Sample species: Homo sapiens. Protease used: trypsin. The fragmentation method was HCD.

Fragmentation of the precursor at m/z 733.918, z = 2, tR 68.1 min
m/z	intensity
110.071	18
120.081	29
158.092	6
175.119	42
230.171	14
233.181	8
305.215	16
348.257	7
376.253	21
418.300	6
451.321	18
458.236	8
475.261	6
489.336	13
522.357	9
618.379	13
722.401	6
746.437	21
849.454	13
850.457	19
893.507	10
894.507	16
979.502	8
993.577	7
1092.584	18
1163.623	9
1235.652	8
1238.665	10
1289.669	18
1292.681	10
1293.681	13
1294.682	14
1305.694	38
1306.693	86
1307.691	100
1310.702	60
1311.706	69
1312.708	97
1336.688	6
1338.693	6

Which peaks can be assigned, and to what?
175.119 y1, 475.261 y4, 849.454 y7, 376.253 b1, 489.336 b2, 618.379 b3, 746.437 b4, 893.507 b5, 158.092 y1-NH3, 458.236 y4-NH3, 348.257 a1, 120.081 F immonium, 305.215 whole tag

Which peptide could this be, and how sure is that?
[+304.2071]-ALEQFVNSVR
Conf.: 99%

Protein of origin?
COP9 signalosome complex subunit 3 (COPS3, Q9UNS2), residues 4 to 13.

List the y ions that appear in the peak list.
y1, y4 and y7.

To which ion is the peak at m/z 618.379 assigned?
The identity of the m/z 618.379 peak is b3: the first 3 residues (ALE), charge 1+.